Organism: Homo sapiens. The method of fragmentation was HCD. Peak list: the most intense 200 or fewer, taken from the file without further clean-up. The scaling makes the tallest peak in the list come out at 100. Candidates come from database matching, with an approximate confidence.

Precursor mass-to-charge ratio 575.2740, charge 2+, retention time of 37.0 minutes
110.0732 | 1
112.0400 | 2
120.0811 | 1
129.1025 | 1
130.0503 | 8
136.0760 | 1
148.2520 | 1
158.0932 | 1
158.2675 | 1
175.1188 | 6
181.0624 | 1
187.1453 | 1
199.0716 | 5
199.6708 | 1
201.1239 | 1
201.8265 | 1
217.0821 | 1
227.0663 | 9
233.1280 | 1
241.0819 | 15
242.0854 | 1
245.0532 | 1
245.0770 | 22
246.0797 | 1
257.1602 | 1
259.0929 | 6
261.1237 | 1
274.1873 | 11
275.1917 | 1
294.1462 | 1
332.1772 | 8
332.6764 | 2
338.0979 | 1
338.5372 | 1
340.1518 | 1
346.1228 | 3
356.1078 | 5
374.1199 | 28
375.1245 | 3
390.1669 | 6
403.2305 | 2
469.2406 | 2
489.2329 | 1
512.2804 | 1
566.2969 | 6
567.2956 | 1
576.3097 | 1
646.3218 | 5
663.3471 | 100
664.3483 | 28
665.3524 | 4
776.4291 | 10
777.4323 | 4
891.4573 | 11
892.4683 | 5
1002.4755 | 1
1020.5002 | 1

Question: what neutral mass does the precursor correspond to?
1148.533 Da, calculated as (m/z − 1.00728) × 2.

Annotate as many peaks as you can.
  663.3471 y5
  664.3483 y5 isotope
  374.1199 b3
  245.0770 internal ED
  241.0819 b2-H2O
  891.4573 y7
  274.1873 y2
  776.4291 y6
  227.0663 internal ED-H2O
  130.0503 b1
  332.1772 y5++
  259.0929 b2
  175.1188 y1
  566.2969 y4
  390.1669 internal PYE
  356.1078 b3-H2O
  892.4683 y7 isotope
  646.3218 y5-NH3
  665.3524 y5 2nd isotope
  777.4323 y6 isotope
  375.1245 b3 isotope
  346.1228 a3
  403.2305 y3
  332.6764 y5++ isotope
  1020.5002 y8
  217.0821 internal ED-CO
  233.1280 internal PY-CO
  489.2329 internal DLPY
  246.0797 internal ED isotope
  261.1237 internal PY
  136.0760 imm(Y)
  257.1602 y2-NH3
  242.0854 b2-H2O isotope
  567.2956 y4 isotope
  275.1917 y2 isotope
  158.0932 y1-NH3

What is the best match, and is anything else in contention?
#1 [Acetyl]-SEDLPYEVR | 0.99

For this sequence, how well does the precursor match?
Using the theoretical m/z of 575.2748, one obtains an error of -1.3 ppm.